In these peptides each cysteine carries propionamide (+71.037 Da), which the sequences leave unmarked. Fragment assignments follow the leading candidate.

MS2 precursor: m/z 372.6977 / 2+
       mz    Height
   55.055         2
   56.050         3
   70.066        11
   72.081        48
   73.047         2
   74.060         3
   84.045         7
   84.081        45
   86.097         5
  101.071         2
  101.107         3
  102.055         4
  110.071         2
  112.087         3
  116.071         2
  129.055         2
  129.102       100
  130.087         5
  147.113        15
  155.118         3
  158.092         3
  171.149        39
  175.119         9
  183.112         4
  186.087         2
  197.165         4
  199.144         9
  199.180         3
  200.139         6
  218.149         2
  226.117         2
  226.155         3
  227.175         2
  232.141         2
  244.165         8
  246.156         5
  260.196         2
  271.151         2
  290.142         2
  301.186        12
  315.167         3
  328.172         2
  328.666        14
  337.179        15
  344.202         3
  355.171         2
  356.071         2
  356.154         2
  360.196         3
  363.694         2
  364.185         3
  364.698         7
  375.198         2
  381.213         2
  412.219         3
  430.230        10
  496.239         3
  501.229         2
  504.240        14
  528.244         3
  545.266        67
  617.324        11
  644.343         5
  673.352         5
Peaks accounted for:
- 147.11: y1
- 301.19: y3
- 430.23: y4
- 673.35: y6
- 337.18: y6++
- 200.14: b2
- 315.17: b3
- 129.10: y1-H2O
- 130.09: y1-NH3
- 412.22: y4-H2O
- 328.17: y6-H2O++
- 328.67: y6-NH3++
- 183.11: b2-NH3
- 363.69: precursor-H2O++
- 364.19: precursor-NH3++
- 70.07: Imm-P
- 84.05: Imm-E-H2O
- 84.08: Imm-K-NH3
- 101.11: Imm-K
- 102.06: Imm-E
Possible identities:
#1 AKDEPGK, probability 45%
#2 KADEGPK, probability 20%
#3 KADEPGK, probability 10%
Observed mass: 743.381 Da

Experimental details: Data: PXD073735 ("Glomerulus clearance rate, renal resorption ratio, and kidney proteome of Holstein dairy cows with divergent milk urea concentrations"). Species: Bos taurus. The sample: strain: German Holstein; material: kidney cortex and medulla; medium: total mixed ration, 15% crude protein. The digest was prepared with trypsin. Spectrometer: Q Exactive HF.